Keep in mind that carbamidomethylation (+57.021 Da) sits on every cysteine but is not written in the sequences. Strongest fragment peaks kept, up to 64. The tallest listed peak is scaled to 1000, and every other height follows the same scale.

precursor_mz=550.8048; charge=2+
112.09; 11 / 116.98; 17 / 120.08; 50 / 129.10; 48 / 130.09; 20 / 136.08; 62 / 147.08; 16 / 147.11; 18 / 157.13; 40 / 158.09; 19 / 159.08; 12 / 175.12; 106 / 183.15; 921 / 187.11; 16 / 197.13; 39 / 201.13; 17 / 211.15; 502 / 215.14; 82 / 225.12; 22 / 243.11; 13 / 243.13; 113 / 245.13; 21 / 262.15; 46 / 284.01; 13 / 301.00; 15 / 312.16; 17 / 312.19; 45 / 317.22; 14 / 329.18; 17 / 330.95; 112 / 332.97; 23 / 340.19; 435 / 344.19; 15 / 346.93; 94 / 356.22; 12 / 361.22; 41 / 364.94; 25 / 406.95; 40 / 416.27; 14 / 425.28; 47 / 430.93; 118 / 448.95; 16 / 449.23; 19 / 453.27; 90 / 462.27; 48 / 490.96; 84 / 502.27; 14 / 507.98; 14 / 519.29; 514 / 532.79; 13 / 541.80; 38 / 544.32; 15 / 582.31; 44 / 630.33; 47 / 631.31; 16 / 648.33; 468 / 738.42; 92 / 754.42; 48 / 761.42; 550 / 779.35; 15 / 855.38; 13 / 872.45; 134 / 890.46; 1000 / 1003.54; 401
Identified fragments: y1 (175.12), y2 (262.15), y3 (361.22), y4 (462.27), y5 (519.29), y6 (648.33), y7 (761.42), y8 (890.46), y9 (1003.54), b2 (211.15), b3 (340.19), b4 (453.27), b5 (582.31), y1-NH3 (158.09), y2-NH3 (245.13), y3-NH3 (344.19), y6-H2O (630.33), y6-NH3 (631.31), y8-H2O (872.45), a2 (183.15), a3 (312.19), a4 (425.28), precursor-H2O^2 (541.80), int GT (159.08), int VS (187.11), int TV (201.13), int LE-CO (215.14), int LE-H2O (225.12), int LE (243.13), int LEL (356.22), immonium R-NH3 (112.09)
Peptide: PLELEGTVSR [99%]
Modified residues: none
Formula: C47H81N13O17
Monoisotopic mass: 1099.5873 Da
Observed mass: 1099.595 Da

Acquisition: The material is from Homo sapiens. Fragmentation was carried out by HCD.